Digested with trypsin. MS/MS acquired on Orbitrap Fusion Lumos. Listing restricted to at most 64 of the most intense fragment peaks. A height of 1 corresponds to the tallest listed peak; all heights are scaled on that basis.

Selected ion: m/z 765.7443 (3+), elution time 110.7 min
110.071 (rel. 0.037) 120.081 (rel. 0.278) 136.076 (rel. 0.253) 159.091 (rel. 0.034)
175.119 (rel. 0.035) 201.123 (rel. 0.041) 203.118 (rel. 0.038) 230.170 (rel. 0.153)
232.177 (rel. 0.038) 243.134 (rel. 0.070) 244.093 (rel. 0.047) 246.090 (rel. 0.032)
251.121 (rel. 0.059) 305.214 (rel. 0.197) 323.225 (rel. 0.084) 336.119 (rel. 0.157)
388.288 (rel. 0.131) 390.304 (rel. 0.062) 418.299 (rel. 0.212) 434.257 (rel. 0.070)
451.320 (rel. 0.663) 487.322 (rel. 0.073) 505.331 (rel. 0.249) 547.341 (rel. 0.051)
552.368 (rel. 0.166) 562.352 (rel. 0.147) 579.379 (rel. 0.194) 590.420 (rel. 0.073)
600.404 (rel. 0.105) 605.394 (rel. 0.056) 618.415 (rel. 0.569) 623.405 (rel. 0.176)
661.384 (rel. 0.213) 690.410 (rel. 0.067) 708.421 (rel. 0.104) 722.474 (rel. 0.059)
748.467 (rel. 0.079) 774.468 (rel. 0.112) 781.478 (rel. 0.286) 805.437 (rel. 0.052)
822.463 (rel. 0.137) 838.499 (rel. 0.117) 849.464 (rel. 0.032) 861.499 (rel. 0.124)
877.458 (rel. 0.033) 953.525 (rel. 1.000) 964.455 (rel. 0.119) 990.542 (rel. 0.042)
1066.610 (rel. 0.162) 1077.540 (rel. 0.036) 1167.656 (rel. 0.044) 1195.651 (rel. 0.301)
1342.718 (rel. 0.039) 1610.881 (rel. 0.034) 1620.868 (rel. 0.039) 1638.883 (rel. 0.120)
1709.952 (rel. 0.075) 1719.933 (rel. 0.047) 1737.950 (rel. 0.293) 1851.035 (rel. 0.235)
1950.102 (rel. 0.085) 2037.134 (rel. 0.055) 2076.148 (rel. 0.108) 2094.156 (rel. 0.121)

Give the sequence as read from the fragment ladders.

Precursor (3+) at m/z 765.7443: neutral mass 2294.211 Da.

The y ions, taken from the C-terminus, build up from water plus a proton (19.018):
y1 451.320: +432.302 = K(+304.21)
y2 579.379: +128.059 = Q
y3 708.421: +129.042 = E
y4 822.463: +114.042 = N
Subtract the last y ion from the whole peptide (MH+): 1472.76 = an unassigned stretch

b series, read from the N-terminus, starting from a proton (1.007):
b1 418.299: +417.292 = L/I with the terminal +304.21
b2 505.331: +87.032 = S
b3 618.415: +113.084 = L/I
b4 781.478: +163.063 = Y
b5 838.499: +57.021 = G
b6 953.525: +115.026 = D
b7 1066.610: +113.085 = L/I
b8 1195.651: +129.041 = E
b9 1342.718: +147.067 = F

Across the two ladders, b 1342.718 to the complement of y 822.463: 131.04 = M

The peptide that matches is [TMTpro]-LSIYGDLEFMNEQK[TMTpro], with a calculated mass of 2294.211 Da. The masses do not tell L from I, so that choice is not read from the ladders.

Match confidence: 99%
Fragment assignments:
b6: 953.525
y1: 451.320
b3: 618.415
b8: 1195.651
b4: 781.478
F immonium: 120.081
Y immonium: 136.076
b2: 505.331
b1: 418.299
cleaved tag: 305.214
y2: 579.379
b7: 1066.610
internal YGD: 336.119
y2-NH3: 562.352
y4: 822.463
b5: 838.499
b3-H2O: 600.404
y3: 708.421
b2-H2O: 487.322
a3: 590.420
internal LE: 243.134
y3-H2O: 690.410
a1: 390.304
y4-NH3: 805.437
internal NE: 244.093
a8: 1167.656
internal SI: 201.123
b9: 1342.718
internal MN: 246.090